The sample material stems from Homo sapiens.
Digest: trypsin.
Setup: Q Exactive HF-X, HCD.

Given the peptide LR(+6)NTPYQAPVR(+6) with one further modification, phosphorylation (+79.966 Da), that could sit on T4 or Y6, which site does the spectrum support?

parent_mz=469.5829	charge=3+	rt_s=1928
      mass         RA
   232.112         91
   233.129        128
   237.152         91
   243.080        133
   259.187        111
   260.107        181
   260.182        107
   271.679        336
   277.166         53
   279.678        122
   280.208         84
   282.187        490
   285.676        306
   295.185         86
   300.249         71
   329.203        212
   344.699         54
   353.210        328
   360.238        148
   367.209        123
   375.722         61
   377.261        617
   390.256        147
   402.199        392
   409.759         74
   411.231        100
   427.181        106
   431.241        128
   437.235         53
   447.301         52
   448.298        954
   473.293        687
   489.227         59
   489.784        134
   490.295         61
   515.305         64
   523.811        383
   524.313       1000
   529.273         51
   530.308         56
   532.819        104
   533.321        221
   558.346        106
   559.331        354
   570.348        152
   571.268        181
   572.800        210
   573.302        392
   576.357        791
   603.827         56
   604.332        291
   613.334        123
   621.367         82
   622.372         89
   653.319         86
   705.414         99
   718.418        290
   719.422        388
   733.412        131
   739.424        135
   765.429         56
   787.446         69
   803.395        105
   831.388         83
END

The peptide is LR(+6)NT(ph)PYQAPVR(+6); the site is T4. The modification must be on T4, not on Y6, to fit b4 at 571.268 and y6 at 739.424.

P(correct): 99%
Matched peaks: b4-H3PO4^2 = 237.152, b2-NH3 = 259.187, y2 = 280.208, b5-H3PO4^2 = 285.676, y3-NH3 = 360.238, b6-H3PO4^2 = 367.209, y3 = 377.261, b3 = 390.256, b7-H3PO4^2 = 431.241, y4 = 448.298, b4-H3PO4 = 473.293, y5-NH3 = 559.331, b5-H3PO4 = 570.348, b4 = 571.268, y5 = 576.357, b6-H3PO4 = 733.412, y6 = 739.424, a6 = 803.395, b6 = 831.388